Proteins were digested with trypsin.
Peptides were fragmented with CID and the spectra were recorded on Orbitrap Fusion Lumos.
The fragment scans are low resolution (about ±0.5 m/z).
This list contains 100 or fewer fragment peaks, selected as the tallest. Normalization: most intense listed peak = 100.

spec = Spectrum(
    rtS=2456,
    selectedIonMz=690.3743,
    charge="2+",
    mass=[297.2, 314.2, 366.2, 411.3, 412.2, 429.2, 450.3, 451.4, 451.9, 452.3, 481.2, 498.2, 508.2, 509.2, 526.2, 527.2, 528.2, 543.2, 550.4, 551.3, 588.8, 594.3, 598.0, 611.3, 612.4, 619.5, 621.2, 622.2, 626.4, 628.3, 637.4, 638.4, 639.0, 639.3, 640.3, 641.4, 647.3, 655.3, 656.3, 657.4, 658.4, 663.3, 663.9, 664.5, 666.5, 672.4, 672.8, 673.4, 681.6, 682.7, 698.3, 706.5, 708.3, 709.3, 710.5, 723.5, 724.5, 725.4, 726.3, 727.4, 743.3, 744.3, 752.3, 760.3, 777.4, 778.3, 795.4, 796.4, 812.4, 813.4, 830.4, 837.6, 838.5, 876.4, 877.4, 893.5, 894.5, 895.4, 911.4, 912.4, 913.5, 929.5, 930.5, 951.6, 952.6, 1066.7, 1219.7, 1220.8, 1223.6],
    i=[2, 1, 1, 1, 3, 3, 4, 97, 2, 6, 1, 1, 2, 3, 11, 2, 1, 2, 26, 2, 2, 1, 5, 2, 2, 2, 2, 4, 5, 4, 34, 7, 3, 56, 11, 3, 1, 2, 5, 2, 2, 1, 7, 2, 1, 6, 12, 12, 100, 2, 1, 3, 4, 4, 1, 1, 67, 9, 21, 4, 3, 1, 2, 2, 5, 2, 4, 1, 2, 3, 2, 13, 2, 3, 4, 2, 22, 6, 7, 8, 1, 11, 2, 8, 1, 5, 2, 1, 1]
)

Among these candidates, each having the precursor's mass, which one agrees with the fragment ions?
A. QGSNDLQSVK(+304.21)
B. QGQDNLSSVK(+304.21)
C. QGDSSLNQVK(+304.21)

Result: B, QGQDNLSSVK(+304.21). Matched b and y fragment ions: 8 for A, 16 for B and 6 for C.

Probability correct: 99%
Fragment assignments:
  451.4 y1+
  550.4 y2+
  637.4 y3+
  724.5 y4+
  837.6 y5+
  951.6 y6+
  1066.7 y7+
  598.0 y8++
  626.4 y9++
  429.2 b4+
  656.3 b6+
  743.3 b7+
  929.5 b9+
  706.5 y4-H2O+
  297.2 b3-NH3+
  412.2 b4-NH3+
  526.2 b5-NH3+
  639.3 b6-NH3+
  726.3 b7-NH3+
  813.4 b8-NH3+
  911.4 b9-H2O+
  912.4 b9-NH3+
  628.3 a6+
  681.6 parent-H2O++
  527.2 b5-NH3+ iso1
  551.3 y2+ iso1
  640.3 b6-NH3+ iso1
  657.4 b6+ iso1
  727.4 b7-NH3+ iso1
  744.3 b7+ iso1
  838.5 y5+ iso1
  913.5 b9-NH3+ iso1
  930.5 b9+ iso1
  952.6 y6+ iso1